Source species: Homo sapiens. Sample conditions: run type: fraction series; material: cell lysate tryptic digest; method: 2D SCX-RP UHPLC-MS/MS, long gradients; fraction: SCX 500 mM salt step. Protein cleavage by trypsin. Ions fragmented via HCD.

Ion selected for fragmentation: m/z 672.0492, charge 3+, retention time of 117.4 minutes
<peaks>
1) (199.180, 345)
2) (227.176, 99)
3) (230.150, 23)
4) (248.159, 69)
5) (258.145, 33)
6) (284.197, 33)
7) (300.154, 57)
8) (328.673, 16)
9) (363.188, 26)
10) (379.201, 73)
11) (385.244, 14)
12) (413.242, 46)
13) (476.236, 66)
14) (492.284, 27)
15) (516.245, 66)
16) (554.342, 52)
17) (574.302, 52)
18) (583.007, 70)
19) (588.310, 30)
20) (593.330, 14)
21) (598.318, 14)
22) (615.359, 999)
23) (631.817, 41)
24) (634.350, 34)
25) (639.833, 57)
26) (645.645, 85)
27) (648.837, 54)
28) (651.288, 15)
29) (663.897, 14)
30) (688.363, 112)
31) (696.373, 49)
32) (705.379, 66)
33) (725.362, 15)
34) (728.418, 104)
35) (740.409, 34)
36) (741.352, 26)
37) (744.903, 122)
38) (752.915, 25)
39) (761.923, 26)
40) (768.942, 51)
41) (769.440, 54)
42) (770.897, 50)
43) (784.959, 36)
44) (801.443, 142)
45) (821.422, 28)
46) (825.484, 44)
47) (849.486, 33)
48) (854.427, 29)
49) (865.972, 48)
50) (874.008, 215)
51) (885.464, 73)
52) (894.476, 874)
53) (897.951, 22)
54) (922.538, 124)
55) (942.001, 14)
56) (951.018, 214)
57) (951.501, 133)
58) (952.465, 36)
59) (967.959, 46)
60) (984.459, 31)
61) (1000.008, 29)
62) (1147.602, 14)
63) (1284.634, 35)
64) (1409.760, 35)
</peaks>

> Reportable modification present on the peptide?
None to report.

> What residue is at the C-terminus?
Lysine [K].

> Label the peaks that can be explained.
248.159 -> y2+ +TK, 379.201 -> y3+ +M, 492.284 -> y4+ +I, 593.330 -> y5+ +T, 740.409 -> y6+ +F, 1147.602 -> y9+ +RHN, 574.302 -> y9++, 631.817 -> y10++ +D, 688.363 -> y11++ +L, 744.903 -> y12++ +L, 801.443 -> y13++ +L, 865.972 -> y14++ +E, 894.476 -> y15++ +G, 951.018 -> y16++ +L, 634.350 -> y16+++, 227.176 -> b2+ +LL, 284.197 -> b3+ +G, 413.242 -> b4+ +E, 761.923 -> b13++, 230.150 -> y2-H2O+, 885.464 -> y15-H2O++, 942.001 -> y16-H2O++, 752.915 -> b13-H2O++, 199.180 -> a2+, 385.244 -> a4+, 300.154 -> int. LGE

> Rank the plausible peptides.
LLGELLLDRHNFTIMTK
Confidence: very high, 99%